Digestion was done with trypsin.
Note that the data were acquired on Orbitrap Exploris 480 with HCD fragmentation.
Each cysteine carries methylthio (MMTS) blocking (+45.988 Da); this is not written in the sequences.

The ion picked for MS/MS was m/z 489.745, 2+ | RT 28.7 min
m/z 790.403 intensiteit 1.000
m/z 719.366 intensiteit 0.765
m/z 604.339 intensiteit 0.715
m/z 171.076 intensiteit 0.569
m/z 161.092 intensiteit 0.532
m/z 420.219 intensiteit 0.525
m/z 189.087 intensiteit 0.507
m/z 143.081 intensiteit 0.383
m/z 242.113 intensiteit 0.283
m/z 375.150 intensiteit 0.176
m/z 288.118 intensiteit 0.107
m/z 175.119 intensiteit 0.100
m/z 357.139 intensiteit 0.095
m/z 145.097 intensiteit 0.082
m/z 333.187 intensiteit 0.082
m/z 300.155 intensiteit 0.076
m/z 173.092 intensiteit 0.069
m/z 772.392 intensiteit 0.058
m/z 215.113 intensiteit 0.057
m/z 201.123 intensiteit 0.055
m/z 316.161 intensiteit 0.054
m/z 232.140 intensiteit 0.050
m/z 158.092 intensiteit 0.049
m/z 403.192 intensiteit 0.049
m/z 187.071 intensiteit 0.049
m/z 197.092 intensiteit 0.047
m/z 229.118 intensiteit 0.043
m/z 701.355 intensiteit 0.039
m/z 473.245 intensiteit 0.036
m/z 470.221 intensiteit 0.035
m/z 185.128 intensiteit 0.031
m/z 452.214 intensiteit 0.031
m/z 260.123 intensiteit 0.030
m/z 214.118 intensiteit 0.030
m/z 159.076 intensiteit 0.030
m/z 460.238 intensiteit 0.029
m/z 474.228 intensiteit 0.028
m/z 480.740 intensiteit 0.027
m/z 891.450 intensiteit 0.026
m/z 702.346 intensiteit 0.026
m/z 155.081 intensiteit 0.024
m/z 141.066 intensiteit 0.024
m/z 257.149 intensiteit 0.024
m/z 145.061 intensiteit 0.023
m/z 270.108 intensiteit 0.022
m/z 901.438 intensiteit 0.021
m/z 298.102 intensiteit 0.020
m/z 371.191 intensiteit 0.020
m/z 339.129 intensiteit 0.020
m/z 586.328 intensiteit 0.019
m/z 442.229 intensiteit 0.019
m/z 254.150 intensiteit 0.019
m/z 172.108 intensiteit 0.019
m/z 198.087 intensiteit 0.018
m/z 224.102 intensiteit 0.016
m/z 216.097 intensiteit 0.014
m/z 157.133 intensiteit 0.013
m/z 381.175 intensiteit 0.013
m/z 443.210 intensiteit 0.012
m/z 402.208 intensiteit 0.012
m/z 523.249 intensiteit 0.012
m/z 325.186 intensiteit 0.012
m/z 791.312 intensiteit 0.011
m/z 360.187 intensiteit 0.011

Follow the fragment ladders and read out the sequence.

The precursor at m/z 489.745, charge 2+, has a neutral mass of 977.475 Da.

y ladder, starting at 19.018 for water plus a proton, read from the C-terminus:
y1 175.119: +156.101 = R
y2 232.140: +57.021 = G
y3 333.187: +101.047 = T
y4 420.219: +87.032 = S
y6 604.339: +184.120 = a gap that fits A + L/I (order open)
y7 719.366: +115.027 = D
y8 790.403: +71.037 = A
y9 891.450: +101.047 = T
How far from the last y ion to MH+? 87.03 = S

The b ladder begins at 1.007 (a proton) and is read from the N-terminus:
b2 189.087: +188.080 = a gap that fits G + M, or S + T (order open)
b3 260.123: +71.036 = A
b4 375.150: +115.027 = D

Putting the steps together: STAD[gap 184.120]STGR. This is not a full sequence.

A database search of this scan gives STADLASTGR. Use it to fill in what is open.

LA weighs 184.121, for the gap of 184.120.
Its calculated mass is 977.478 Da, and the precursor gives 977.475.

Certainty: 0.99
Fragment assignments: y1 175.119 | y2 232.140 | y3 333.187 | y4 420.219 | y6 604.339 | y7 719.366 | y7(2+) 360.187 | y8 790.403 | y9 891.450 | b2 189.087 | b3 260.123 | b4 375.150 | y1-17 158.092 | y2-17 215.113 | y3-17 316.161 | y4-18 402.208 | y4-17 403.192 | y5-18 473.245 | y5-17 474.228 | y6-18 586.328 | y7-18 701.355 | y7-17 702.346 | y8-18 772.392 | b2-18 171.076 | b3-18 242.113 | b4-18 357.139 | b5-18 470.221 | a2 161.092 | p-18(2+) 480.740 | int. AS-18 141.066 | int. TA-28 145.097 | int. TA-18 155.081 | int. LA-28 157.133 | int. AS 159.076 | int. TA 173.092 | int. LA 185.128 | int. AD 187.071 | int. DL-28 201.123 | int. DL 229.118 | int. TAD-18 270.108 | int. TAD 288.118 | int. ADL 300.155 | int. ADLA 371.191